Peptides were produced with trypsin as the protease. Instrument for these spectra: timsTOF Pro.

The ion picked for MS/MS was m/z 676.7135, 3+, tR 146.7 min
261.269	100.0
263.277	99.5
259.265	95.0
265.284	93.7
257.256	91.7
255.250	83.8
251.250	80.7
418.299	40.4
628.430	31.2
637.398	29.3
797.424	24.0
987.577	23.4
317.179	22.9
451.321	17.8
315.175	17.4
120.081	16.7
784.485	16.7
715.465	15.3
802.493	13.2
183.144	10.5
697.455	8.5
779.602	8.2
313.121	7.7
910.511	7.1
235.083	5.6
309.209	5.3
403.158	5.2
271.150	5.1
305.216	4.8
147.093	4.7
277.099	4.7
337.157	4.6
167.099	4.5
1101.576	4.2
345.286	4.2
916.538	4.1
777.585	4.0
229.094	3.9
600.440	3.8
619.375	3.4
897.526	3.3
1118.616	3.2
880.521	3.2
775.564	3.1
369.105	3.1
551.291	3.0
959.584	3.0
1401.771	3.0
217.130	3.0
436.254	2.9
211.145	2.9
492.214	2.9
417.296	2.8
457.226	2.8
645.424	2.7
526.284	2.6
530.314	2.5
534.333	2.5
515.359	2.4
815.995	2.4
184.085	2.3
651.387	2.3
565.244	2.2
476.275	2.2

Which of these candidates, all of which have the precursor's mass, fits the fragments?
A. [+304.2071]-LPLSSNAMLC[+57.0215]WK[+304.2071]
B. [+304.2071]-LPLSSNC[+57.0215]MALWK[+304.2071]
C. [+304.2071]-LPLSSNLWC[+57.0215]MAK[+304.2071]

A, i.e. [+304.2071]-LPLSSNAMLC[+57.0215]WK[+304.2071].

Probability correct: 99%
Annotated peaks: intact tag = 305.216, b1 = 418.299, y1 = 451.321, b2 = 515.359, a3 = 600.440, b3 = 628.430, y2 = 637.398, b4-H2O = 697.455, b4 = 715.465, b5-H2O = 784.485, y3 = 797.424, b5 = 802.493, y4 = 910.511, b6 = 916.538, a7 = 959.584, b7 = 987.577, b8-NH3 = 1101.576, b8 = 1118.616